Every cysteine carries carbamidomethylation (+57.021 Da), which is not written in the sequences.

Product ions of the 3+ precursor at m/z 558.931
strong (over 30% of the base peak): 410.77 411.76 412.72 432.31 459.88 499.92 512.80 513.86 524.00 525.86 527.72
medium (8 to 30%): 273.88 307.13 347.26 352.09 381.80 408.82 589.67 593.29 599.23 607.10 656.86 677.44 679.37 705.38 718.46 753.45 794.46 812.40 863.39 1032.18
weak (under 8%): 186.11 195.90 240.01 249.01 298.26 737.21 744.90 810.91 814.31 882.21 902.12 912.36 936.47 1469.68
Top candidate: TYGEPESVGMSKSFR
Confidence: probable
PTMs: none; Monoisotopic mass: 1673.7719 Da; Share of listed intensity explained: 19%; Bonds covered: 2 of 14; Protein: Emerin (Emd, O08579); Measured neutral mass: 1673.771 Da; Order taken from the database: T1-E6, S7-V8, G9-R15
Fragment matches: 432.31 = b8++, 499.92 = y9++, 863.39 = b8, 794.46 = y7-H2O, 812.40 = y7, 737.21 = y6-H2O

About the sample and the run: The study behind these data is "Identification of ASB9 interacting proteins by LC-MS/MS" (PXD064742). Taxon: Mus musculus. Experimental condition: material: testis lysate; treatment: immunoprecipitation with anti-ASB9 antibody; extract: ASB9 immunoprecipitate, in-gel digest. Digestion: trypsin. Instrument used: LTQ Orbitrap Velos. Fragments were measured at unit resolution, so match them within 0.5 m/z.